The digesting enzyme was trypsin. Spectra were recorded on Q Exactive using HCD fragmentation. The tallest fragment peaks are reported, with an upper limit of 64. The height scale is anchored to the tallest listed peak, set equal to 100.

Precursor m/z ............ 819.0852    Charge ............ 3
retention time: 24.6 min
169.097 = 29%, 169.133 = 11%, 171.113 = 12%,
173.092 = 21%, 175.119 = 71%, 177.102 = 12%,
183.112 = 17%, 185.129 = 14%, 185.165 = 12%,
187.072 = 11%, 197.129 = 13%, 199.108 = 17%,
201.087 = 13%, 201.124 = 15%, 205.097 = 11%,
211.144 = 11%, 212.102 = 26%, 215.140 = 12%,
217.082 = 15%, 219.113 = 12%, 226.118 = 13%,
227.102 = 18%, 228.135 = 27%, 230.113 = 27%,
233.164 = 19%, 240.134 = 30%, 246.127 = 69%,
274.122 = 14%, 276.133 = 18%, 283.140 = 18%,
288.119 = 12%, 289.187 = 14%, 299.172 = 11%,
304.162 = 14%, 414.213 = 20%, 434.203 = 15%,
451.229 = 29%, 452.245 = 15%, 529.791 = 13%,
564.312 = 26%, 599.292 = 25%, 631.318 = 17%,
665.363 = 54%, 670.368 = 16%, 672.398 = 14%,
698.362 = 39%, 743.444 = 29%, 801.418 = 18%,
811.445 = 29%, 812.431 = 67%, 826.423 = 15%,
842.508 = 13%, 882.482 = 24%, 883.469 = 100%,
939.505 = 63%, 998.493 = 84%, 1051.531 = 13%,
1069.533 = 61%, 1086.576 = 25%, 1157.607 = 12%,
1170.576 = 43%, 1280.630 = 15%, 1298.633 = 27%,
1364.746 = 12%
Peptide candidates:
1. LYHGQVLAGFAGATADAFTLFER [50%]
2. LYHGQVIAGFAGATADAFTLFER [50%]
Neutral mass: 2454.234 Da
Peak assignments for the leading candidate:
169.097 = 29% <n/a>, 169.133 = 11% <n/a>, 171.113 = 12% <n/a>,
173.092 = 21% <AT internal>, 175.119 = 71% <y(1)>, 177.102 = 12% <GF-CO internal>,
183.112 = 17% <n/a>, 185.129 = 14% <LA internal>, 185.165 = 12% <n/a>,
187.072 = 11% <AD internal>, 197.129 = 13% <TL-H2O internal>, 199.108 = 17% <n/a>,
201.087 = 13% <n/a>, 201.124 = 15% <n/a>, 205.097 = 11% <GF internal>,
211.144 = 11% <n/a>, 212.102 = 26% <GAT-H2O internal>, 215.140 = 12% <TL internal>,
217.082 = 15% <n/a>, 219.113 = 12% <FA internal>, 226.118 = 13% <y(3)²⁺>,
227.102 = 18% <n/a>, 228.135 = 27% <QV internal>, 230.113 = 27% <GAT internal>,
233.164 = 19% <n/a>, 240.134 = 30% <n/a>, 246.127 = 69% <n/a>,
274.122 = 14% <n/a>, 276.133 = 18% <AGF internal>, 283.140 = 18% <n/a>,
288.119 = 12% <TAD internal>, 289.187 = 14% <n/a>, 299.172 = 11% <n/a>,
304.162 = 14% <y(2)>, 414.213 = 20% <b(3)>, 434.203 = 15% <y(3)-NH3>,
451.229 = 29% <y(3)>, 452.245 = 15% <n/a>, 529.791 = 13% <n/a>,
564.312 = 26% <y(4)>, 599.292 = 25% <b(5)>, 631.318 = 17% <n/a>,
665.363 = 54% <y(5)>, 670.368 = 16% <a(6)>, 672.398 = 14% <n/a>,
698.362 = 39% <b(6)>, 743.444 = 29% <n/a>, 801.418 = 18% <n/a>,
811.445 = 29% <b(7)>, 812.431 = 67% <y(6)>, 826.423 = 15% <n/a>,
842.508 = 13% <n/a>, 882.482 = 24% <b(8)>, 883.469 = 100% <y(7)>,
939.505 = 63% <b(9)>, 998.493 = 84% <y(8)>, 1051.531 = 13% <n/a>,
1069.533 = 61% <y(9)>, 1086.576 = 25% <b(10)>, 1157.607 = 12% <b(11)>,
1170.576 = 43% <y(10)>, 1280.630 = 15% <y(12)-H2O>, 1298.633 = 27% <y(12)>,
1364.746 = 12% <n/a>